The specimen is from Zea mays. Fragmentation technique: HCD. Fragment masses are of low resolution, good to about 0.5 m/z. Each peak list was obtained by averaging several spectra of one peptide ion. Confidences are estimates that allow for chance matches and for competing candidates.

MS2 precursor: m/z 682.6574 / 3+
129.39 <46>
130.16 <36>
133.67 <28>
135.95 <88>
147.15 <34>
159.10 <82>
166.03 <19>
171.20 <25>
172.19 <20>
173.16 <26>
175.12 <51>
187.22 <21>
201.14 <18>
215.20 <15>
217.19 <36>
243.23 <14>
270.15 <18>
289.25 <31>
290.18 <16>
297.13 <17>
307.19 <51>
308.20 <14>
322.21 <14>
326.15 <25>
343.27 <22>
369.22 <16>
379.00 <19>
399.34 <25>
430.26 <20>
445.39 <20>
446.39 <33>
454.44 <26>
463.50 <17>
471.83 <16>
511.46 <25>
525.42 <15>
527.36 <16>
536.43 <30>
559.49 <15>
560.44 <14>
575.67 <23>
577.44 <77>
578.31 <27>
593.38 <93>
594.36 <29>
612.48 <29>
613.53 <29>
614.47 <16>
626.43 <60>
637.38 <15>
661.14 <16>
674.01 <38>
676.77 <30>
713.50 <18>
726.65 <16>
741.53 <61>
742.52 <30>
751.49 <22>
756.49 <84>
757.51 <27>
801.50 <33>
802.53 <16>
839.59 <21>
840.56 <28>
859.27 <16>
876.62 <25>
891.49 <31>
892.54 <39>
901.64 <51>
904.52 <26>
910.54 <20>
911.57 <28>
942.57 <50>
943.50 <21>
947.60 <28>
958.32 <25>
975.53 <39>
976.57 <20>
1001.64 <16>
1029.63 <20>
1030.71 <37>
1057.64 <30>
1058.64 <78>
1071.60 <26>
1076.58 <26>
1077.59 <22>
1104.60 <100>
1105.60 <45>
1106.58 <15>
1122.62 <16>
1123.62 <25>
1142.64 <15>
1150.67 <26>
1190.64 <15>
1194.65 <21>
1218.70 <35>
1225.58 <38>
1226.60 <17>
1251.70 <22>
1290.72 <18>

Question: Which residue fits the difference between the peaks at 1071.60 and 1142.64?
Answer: The separation is 71.04, consistent with alanine (A) at residue mass 71.04.

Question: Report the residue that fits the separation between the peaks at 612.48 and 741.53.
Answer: The match is glutamate (E): gap 129.05, residue mass 129.04.

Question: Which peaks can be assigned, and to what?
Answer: 175.12 -> y1, 399.34 -> y3, 593.38 -> y5, 756.49 -> y6, 379.00 -> y6²⁺, 942.57 -> y7, 471.83 -> y7²⁺, 1071.60 -> y8, 1142.64 -> y9, 270.15 -> b2, 612.48 -> b5, 741.53 -> b6, 904.52 -> b7, 975.53 -> b8, 1104.60 -> b9, 1290.72 -> b10, 536.43 -> y4 or y8²⁺, 159.10 -> Imm-W, 594.36 -> y5 13C, 742.52 -> b6 13C, 757.51 -> y6 13C, 943.50 -> y7 13C, 976.57 -> b8 13C, 1105.60 -> b9 13C

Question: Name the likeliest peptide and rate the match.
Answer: LRDINEYAEWYGHSHR, probability 99%

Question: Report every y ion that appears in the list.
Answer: y1, y3, y5, y6, y7, y8 and y9.

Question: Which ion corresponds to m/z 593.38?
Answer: Peak m/z 593.38 -> y5: the last 5 residues (GHSHR), charge 1+.

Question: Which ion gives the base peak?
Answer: m/z 1104.60 is due to b9, that is, the first 9 residues (LRDINEYAE), charge 1+.